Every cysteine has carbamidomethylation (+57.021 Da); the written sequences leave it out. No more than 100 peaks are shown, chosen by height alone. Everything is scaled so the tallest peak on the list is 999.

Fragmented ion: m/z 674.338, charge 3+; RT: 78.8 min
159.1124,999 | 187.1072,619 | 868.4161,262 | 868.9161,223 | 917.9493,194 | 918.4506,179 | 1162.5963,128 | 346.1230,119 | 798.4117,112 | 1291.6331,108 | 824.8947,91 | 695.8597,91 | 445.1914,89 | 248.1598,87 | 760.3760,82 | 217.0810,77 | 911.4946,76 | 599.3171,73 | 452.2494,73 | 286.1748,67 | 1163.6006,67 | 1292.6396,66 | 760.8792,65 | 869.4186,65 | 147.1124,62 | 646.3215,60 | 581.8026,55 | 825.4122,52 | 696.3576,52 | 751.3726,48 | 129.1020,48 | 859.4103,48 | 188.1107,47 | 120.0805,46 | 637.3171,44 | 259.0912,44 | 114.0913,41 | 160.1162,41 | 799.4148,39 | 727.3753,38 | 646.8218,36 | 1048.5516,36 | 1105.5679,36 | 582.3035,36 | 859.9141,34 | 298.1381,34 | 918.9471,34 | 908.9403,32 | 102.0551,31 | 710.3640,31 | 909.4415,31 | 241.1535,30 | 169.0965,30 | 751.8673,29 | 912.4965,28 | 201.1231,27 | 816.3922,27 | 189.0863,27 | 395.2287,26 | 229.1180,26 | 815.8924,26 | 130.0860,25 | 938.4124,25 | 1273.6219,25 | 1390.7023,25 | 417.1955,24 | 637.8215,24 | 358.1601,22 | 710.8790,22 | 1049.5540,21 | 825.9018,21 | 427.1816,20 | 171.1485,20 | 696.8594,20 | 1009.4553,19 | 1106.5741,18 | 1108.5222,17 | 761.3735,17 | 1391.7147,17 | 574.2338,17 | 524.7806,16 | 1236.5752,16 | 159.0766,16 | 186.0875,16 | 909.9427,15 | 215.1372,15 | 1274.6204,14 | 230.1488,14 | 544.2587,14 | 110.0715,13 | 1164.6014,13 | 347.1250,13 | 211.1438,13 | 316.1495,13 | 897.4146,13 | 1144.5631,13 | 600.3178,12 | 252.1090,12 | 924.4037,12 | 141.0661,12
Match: SVVSEEVEGGHLAQFGFTK (0.99)
Modified residues: none; Chemical formula: C90H137N23O30; Monoisotopic mass: 2019.9902 Da; Explained intensity: 91%; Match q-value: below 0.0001; Protein's organism: Marchantia polymorpha; Order not shown by the fragments: S1-V2
Marked peaks:
y1: 147.11
y2: 248.16
y3: 395.23
y4: 452.25
y5: 599.32
y6: 727.38
y7: 798.41
y8: 911.49
y9: 1048.55
y9^2+: 524.78
y10: 1105.57
y11: 1162.60
y11^2+: 581.80
y12: 1291.63
y12^2+: 646.32
y13: 1390.70
y13^2+: 695.86
y14^2+: 760.38
y15^2+: 824.89
y16^2+: 868.42
y17^2+: 917.95
b2: 187.11
b3: 286.17
y1-H2O: 129.10
y1-NH3: 130.09
y2-H2O: 230.15
y12-H2O: 1273.62
y12-H2O^2+: 637.32
y14-H2O^2+: 751.37
y15-H2O^2+: 815.89
y17-H2O^2+: 908.94
b2-H2O: 169.10
a2: 159.11
SE-CO internal: 189.09
EV-CO internal: 201.12
SE internal: 217.08
EV internal: 229.12
GGH internal: 252.11
EE internal: 259.09
VSE-H2O internal: 298.14
VSE internal: 316.15
SEE internal: 346.12
EEV internal: 358.16
VSEE internal: 445.19
imm(E): 102.06
imm(H): 110.07
imm(F): 120.08
a2 isotope: 160.12
b2 isotope: 188.11
SEE internal isotope: 347.13
y11^2+ isotope: 582.30
y5 isotope: 600.32
y12-H2O^2+ isotope: 637.82
y12^2+ isotope: 646.82
y13^2+ isotope: 696.36
y13^2+ 2nd isotope: 696.86
y14-H2O^2+ isotope: 751.87
y14^2+ isotope: 760.88
y7 isotope: 799.41
y15-H2O^2+ isotope: 816.39
y16^2+ isotope: 868.92
y16^2+ 2nd isotope: 869.42
y17-H2O^2+ isotope: 909.44
y17-H2O^2+ 2nd isotope: 909.94
y8 isotope: 912.50
y17^2+ isotope: 918.45
y17^2+ 2nd isotope: 918.95
y9 isotope: 1049.55
y10 isotope: 1106.57
y11 isotope: 1163.60
y11 2nd isotope: 1164.60
y12-H2O isotope: 1274.62
y12 isotope: 1292.64
y13 isotope: 1391.71

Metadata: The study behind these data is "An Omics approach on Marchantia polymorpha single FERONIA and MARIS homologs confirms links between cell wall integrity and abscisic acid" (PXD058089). The sample comes from Marchantia polymorpha. The digest was prepared with trypsin. How were the spectra acquired? On Q Exactive Plus, using HCD.